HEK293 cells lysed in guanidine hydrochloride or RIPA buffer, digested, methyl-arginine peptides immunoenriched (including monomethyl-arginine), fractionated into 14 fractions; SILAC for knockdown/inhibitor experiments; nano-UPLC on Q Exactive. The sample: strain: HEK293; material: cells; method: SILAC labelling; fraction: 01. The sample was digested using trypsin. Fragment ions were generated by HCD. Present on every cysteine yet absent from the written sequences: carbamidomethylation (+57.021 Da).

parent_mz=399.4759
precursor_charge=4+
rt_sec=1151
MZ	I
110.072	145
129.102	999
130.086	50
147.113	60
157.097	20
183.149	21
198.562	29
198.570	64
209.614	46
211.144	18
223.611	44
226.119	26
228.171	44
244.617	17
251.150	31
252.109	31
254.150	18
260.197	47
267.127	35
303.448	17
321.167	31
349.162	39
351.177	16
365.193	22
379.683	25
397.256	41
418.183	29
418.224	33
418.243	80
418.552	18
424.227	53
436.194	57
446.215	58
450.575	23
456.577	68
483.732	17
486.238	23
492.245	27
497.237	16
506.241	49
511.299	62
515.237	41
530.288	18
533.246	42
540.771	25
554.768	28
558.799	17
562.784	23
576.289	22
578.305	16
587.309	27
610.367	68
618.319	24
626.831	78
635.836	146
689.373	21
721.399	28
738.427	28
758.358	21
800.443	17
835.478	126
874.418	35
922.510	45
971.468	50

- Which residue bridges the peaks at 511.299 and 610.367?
  The peaks are 99.068 apart, matching valine (V) with residue mass 99.068.

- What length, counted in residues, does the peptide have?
  Length: 15 residues.

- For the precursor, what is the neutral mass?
  1593.874 Da, where the mass equals 4 times (m/z − 1.00728).

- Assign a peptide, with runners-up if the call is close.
  VKPPGGHSPQVNHLK
Certainty: 99%
Could also be: none in contention

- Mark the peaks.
  110.072 -> Imm-H, 129.102 -> y1-H2O, 130.086 -> y1-NH3, 147.113 -> y1, 211.144 -> b2-NH3, 228.171 -> b2, 252.109 -> int. GGH, 260.197 -> y2, 349.162 -> int. PGGH, 351.177 -> int. VNH, 365.193 -> int. NHL, 397.256 -> y3, 418.243 -> y7^2, 424.227 -> y12^3, 436.194 -> int. PGGHS, 446.215 -> int. PPGGH, 456.577 -> y13^3, 511.299 -> y4, 530.288 -> y9^2, 533.246 -> int. PPGGHS, 558.799 -> y10^2, 576.289 -> int. PQVNH, 578.305 -> y11-H2O^2, 587.309 -> y11^2, 610.367 -> y5, 626.831 -> y12-H2O^2, 635.836 -> y12^2, 689.373 -> int. PQVNHL, 721.399 -> y6-NH3, 738.427 -> y6, 835.478 -> y7, 922.510 -> y8

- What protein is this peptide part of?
  Zinc finger protein 592 (ZNF592, Q92610), residues 1082 to 1096.

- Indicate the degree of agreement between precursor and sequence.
  The calculated m/z comes out at 399.4758, for an error of +0.3 ppm.